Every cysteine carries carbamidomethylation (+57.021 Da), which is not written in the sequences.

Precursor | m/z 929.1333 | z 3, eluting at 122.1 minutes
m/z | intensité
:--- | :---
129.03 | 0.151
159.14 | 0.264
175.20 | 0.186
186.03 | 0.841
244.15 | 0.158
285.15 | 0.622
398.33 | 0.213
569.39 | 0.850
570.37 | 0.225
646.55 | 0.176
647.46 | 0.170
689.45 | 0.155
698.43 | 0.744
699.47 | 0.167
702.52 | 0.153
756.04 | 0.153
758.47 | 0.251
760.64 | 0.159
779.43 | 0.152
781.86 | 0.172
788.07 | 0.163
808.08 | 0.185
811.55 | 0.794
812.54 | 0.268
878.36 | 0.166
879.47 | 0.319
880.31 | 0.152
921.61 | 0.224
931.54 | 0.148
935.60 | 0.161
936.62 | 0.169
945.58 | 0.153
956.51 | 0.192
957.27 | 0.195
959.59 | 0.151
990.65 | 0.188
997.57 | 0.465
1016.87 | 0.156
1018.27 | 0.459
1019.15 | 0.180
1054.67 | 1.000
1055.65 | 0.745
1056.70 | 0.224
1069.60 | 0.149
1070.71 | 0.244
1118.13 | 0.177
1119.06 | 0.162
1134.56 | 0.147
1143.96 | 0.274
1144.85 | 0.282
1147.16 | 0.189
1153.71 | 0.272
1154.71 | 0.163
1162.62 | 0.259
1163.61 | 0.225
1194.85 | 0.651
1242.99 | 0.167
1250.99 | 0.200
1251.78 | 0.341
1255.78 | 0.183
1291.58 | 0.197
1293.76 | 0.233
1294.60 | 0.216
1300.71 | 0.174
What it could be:
  GQVITFLDAHCECTVGWLEPLLAR 99%
Formula: C124H193N33O36S2 | Theoretical neutral mass: 2784.3727 Da | Precursor mass error: +1.9 ppm | Backbone bonds with an ion: 14 of 23
Marked peaks:
m/z 159.14: imm W
m/z 175.20: y1
m/z 186.03: b2
m/z 285.15: b3
m/z 398.33: b4
m/z 569.39: y5
m/z 570.37: y5 iso1
m/z 698.43: y6
m/z 699.47: y6 iso1
m/z 808.08: b14-H2O^2
m/z 811.55: y7
m/z 812.54: y7 iso1
m/z 945.58: b9
m/z 956.51: y16^2
m/z 997.57: y8
m/z 1054.67: y9
m/z 1055.65: y9 iso1
m/z 1070.71: y18^2
m/z 1143.96: y19^2
m/z 1153.71: y10
m/z 1154.71: y10 iso1
m/z 1194.85: y20^2
m/z 1250.99: y21^2
m/z 1300.71: y22^2

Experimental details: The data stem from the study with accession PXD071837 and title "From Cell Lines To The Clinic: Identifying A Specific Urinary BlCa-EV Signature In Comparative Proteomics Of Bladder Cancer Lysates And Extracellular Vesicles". Taxonomy: Homo sapiens. Enzymatic digestion was performed using trypsin. Acquired on Orbitrap Eclipse with HCD. Fragment tolerance: 0.5 m/z.